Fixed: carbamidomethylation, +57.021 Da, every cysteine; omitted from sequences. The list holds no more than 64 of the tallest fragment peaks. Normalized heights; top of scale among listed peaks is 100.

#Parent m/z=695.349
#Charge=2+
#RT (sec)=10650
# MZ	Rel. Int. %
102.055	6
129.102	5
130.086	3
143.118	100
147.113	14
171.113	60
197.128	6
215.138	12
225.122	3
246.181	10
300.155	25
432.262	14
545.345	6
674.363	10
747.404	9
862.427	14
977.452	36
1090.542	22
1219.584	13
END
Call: GIELDDSDLWVK (confidence 0.50); or GIELDDSDIWVK (confidence 0.50)
Peak identities, taking the likeliest candidate: 143.118 a2+, 171.113 b2+, 977.452 y8+, 300.155 b3+, 1090.542 y9+, 432.262 y3+, 147.113 y1+, 862.427 y7+, 1219.584 y10+, 246.181 y2+, 747.404 y6+, 102.055 imm(E), 545.345 y4+, 129.102 y1-H2O+, 130.086 y1-NH3+

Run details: Species: Pseudomonas putida KT2440. Proteolysis: trypsin. The peptides were measured on LTQ Orbitrap XL.